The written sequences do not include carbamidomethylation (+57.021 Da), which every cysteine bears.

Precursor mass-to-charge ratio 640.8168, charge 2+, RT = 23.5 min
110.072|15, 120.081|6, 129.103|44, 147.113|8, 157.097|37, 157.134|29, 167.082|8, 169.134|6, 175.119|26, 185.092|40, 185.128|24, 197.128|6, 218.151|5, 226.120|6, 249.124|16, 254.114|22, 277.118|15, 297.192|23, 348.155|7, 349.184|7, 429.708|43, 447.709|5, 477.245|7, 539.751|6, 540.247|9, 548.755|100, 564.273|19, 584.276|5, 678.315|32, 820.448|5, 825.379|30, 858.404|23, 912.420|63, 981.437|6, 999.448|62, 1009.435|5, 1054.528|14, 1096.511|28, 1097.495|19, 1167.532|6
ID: LAPSSFNSQSSR (99%)
Chemical formula: C53H85N17O20
Calculated monoisotopic mass: 1279.6157 Da
Error: +2.6 ppm
Intensity explained: 66%
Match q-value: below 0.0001
Protein match: Nitroreductase domain-containing protein (Pden_5017, A1BC33)
Measured neutral mass: 1279.619 Da
Order taken from the database: none
Explained peaks: 120.081 imm F | 157.097 int(PS-CO) | 157.134 a2 | 167.082 int(PS-H2O) | 175.119 y1 | 185.092 int(PS) | 185.128 b2 | 349.184 y3 | 447.709 y8-H2O++ | 477.245 y4 | 539.751 y10-H2O++ | 540.247 y10-NH3++ | 548.755 y10++ | 564.273 y5 | 584.276 y11++ | 678.315 y6 | 825.379 y7 | 912.420 y8 | 981.437 y9-H2O | 999.448 y9 | 1096.511 y10 | 1167.532 y11

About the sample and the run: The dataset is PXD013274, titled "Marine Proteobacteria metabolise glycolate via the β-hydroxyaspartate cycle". Biological source: Paracoccus denitrificans PD1222. Proteins were cut into peptides with trypsin. The mass spectrometer was Q Exactive.